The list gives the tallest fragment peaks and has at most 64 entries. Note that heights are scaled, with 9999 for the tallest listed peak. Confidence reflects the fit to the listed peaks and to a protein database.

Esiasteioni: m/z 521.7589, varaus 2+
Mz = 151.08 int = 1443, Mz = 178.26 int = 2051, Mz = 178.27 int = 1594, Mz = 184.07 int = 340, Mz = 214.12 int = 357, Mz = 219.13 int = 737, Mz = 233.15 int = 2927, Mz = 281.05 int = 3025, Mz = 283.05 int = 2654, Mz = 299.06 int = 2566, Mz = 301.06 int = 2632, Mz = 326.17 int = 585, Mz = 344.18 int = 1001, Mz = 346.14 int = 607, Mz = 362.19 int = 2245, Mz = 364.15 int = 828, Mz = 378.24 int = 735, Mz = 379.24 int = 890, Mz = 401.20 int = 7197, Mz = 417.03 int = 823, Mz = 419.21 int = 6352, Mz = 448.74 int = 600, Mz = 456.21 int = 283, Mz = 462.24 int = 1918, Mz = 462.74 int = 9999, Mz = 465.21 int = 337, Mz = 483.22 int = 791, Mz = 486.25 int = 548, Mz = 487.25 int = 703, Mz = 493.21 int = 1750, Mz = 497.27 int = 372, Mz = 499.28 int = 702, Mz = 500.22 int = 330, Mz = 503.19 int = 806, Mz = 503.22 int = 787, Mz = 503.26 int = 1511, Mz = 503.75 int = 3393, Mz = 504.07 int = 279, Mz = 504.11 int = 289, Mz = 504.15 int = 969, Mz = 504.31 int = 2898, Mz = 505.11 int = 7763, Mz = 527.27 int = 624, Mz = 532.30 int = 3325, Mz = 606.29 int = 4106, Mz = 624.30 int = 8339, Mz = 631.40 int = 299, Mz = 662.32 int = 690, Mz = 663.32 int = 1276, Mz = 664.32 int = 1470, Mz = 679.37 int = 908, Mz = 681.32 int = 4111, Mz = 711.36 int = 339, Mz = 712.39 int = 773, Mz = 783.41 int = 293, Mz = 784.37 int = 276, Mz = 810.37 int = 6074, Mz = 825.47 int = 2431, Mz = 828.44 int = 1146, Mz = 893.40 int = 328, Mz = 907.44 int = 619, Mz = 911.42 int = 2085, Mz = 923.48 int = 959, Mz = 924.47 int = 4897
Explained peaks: y2 at 233.15, y3 at 362.19, y4 at 419.21, y5 at 532.30, y6 at 679.37, b3 at 364.15, b5 at 624.30, b6 at 681.32, b7 at 810.37, b8 at 911.42, y3-H2O at 344.18, y4-H2O at 401.20, b3-H2O at 346.14, b4-H2O at 493.21, b5-H2O at 606.29, b6-H2O at 663.32, b8-H2O at 893.40
Best candidate: ESFFLGETL [confident, 99%]
Modified residues: none | Elemental formula: C49H71N9O16 | Calculated mass: 1041.5019 Da | Precursor error: +1.3 ppm | Intensity explained: 43% | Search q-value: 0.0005 | From protein: Endoplasmic reticulum mannosyl-oligosaccharide 1,2-alpha-mannosidase (MAN1B1, Q9UKM7) | Measured neutral mass: 1041.503 Da | Order not fixed by the main ion series: E1-F3

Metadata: Sample source (organism): Homo sapiens. Sample details: material: brain tumor tissue; clinical group: medulloblastoma; extract: HLA class I immunoprecipitation (W6/32). The peptides went into the measurement without being digested by a protease. Spectra from Orbitrap Fusion Lumos, fragmentation method CID.